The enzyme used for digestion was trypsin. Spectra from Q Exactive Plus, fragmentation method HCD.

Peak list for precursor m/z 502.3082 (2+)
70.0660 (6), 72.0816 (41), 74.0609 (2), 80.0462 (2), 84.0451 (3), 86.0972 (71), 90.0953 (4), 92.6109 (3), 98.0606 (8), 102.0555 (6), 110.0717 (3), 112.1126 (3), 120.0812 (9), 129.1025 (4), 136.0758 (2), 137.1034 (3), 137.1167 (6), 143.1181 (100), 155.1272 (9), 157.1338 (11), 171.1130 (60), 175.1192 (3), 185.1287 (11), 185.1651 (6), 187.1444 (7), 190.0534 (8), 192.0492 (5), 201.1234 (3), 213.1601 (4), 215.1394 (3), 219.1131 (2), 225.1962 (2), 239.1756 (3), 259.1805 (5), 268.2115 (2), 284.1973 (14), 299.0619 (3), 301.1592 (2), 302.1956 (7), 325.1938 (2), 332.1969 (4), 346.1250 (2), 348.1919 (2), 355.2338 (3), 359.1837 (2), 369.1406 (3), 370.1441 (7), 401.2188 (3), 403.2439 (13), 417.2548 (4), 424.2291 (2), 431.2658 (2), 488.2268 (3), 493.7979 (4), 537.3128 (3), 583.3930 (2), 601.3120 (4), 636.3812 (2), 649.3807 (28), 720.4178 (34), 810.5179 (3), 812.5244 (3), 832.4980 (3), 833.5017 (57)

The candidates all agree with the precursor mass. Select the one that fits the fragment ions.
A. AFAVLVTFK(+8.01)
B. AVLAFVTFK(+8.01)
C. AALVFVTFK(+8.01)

The answer is B, AVLAFVTFK(+8.01).

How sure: 99%
Fragment annotation:
  72.0816 V immonium
  74.0609 T immonium
  86.0972 L/I immonium
  120.0812 F immonium
  137.1167 y1-H2O
  143.1181 a2
  155.1272 y1
  157.1338 internal-LA-CO
  171.1130 b2
  185.1287 internal-LA
  185.1651 internal-VL-CO
  201.1234 internal-VT
  213.1601 internal-VL
  219.1131 internal-AF
  284.1973 b3
  302.1956 y2
  325.1938 y5^2
  332.1969 internal-LAF
  348.1919 internal-FVT
  355.2338 b4
  403.2439 y3
  417.2548 y7^2
  431.2658 internal-VLAF
  493.7979 parent-NH3^2
  649.3807 y5
  720.4178 y6
  833.5017 y7